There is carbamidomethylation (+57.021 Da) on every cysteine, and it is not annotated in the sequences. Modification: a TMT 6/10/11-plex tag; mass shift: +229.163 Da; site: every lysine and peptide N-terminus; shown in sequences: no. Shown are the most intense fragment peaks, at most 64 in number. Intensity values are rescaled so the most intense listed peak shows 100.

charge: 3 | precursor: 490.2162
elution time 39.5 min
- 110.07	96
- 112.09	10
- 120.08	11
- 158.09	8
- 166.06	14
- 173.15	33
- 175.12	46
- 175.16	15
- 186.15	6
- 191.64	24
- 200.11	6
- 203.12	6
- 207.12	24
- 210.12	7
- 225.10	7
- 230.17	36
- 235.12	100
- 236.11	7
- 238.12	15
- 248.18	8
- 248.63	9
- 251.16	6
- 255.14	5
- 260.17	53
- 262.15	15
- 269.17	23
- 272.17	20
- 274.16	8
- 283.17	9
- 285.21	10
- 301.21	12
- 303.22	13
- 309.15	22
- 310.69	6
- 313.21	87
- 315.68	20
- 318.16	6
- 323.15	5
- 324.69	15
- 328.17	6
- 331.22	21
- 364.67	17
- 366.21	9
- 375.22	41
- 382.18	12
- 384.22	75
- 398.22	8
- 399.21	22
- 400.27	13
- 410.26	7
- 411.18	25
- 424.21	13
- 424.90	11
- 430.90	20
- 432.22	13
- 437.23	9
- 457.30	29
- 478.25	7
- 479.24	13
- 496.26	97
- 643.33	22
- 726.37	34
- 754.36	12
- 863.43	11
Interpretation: T(+79.97)PHT(+79.97)FPHSR
Estimated probability: 99%
Formula: C56[13C]4H92N17[15N]O21P2 | Intensity explained: 39% | Backbone bonds with an ion: 7 of 8 | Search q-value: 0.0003 | Source protein: Pericentriolar material 1 protein (PCM1, Q15154) | Location: 79-87 | Organism: Homo sapiens | Neutral mass: 1467.627 Da
Peak labels:
110.07 imm H
112.09 imm R-NH3
120.08 imm F
158.09 y1-NH3
175.12 y1
200.11 y3++
230.17 whole tag
248.63 y4++
262.15 y2
274.16 b3-H3PO4++
323.15 b3++
364.67 b4-H3PO4++
382.18 y3-NH3
399.21 y3
410.26 b2-H3PO4
411.18 b1
432.22 y7-H3PO4++
478.25 y4-H2O
479.24 y4-NH3
496.26 y4
643.33 y5
726.37 y6-H3PO4
863.43 y7-H3PO4

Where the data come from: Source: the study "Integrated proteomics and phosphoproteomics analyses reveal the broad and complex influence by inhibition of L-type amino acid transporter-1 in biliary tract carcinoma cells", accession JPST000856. Sample species: Homo sapiens. Sample details: strain: KKU-055; material: biliary tract cancer cells; extract: IMAC phosphopeptide enrichment. Proteolysis was carried out with trypsin. Tandem mass spectra were obtained on Q Exactive.